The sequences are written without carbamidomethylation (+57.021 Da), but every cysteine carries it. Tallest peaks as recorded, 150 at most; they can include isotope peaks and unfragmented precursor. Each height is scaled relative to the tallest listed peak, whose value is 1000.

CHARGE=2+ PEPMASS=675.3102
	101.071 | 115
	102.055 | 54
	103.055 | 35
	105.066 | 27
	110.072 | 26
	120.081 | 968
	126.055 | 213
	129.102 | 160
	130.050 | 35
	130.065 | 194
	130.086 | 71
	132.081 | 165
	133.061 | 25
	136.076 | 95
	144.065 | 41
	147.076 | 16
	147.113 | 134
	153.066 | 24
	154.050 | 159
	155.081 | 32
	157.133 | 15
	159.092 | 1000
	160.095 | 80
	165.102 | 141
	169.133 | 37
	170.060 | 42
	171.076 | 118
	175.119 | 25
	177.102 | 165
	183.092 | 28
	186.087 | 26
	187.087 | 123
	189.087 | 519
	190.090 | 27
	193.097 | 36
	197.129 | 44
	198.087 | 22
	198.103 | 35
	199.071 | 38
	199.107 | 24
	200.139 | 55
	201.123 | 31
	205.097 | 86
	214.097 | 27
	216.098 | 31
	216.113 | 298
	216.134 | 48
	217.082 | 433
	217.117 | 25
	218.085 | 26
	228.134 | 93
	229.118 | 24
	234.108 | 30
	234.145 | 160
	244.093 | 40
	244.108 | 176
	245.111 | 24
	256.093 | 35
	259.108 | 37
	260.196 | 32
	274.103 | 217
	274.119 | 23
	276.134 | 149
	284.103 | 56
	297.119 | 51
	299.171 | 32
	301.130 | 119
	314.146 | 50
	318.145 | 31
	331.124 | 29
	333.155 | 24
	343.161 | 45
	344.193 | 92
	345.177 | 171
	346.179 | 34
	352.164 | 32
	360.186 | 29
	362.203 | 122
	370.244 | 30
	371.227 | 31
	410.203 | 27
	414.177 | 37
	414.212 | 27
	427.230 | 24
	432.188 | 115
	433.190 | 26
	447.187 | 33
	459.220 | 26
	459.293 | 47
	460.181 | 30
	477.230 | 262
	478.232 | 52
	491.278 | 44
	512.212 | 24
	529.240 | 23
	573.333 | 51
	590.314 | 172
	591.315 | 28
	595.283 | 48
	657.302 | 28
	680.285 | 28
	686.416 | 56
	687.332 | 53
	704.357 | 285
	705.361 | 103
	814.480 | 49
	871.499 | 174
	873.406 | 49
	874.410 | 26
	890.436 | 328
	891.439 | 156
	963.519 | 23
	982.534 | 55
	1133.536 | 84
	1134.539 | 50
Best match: SEGWWNLDQSK
ID confidence: 99%
Theoretical neutral mass: 1348.6048 Da
Cleavages seen: 9 of 10
Observed mass: 1348.606 Da
Fragment matches:
Q immonium: 101.071
E immonium: 102.055
y1-H2O: 129.102
y1-NH3: 130.086
y1: 147.113
W immonium: 159.092
W immonium 13C: 160.095
a2: 189.087
a2 13C: 190.090
internal QS-H2O: 198.087
b2-H2O: 199.071
internal NL-CO: 200.139
internal LD-CO: 201.123
internal QS: 216.098
internal GW-CO: 216.113
y2-H2O: 216.134
b2: 217.082
internal GW-CO 13C: 217.117
b2 13C: 218.085
internal NL: 228.134
internal LD: 229.118
y2: 234.145
internal DQ: 244.093
internal GW: 244.108
internal GW 13C: 245.111
b3-H2O: 256.093
b3: 274.103
internal WN: 301.130
internal DQS: 331.124
internal NLD: 343.161
y3-H2O: 344.193
y3-NH3: 345.177
y3-NH3 13C: 346.179
y3: 362.203
internal WNL: 414.212
a4: 432.188
a4 13C: 433.190
y4-H2O: 459.220
b4: 460.181
y4: 477.230
y4 13C: 478.232
internal WNLD: 529.240
y5: 590.314
y5 13C: 591.315
y6-NH3: 687.332
y6: 704.357
y6 13C: 705.361
y7: 890.436
y7 13C: 891.439
y9: 1133.536
y9 13C: 1134.539

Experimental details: Species: Synechococcus elongatus PCC 7942 = FACHB-805. Experimental condition: strain: PCC 7942; material: isolated thylakoid membranes; genotype: wild type; medium: BG11; treatment: growth light (40 µmol photons m-2 s-1); time: 14 days. Enzyme: trypsin. Spectra were acquired on Q Exactive.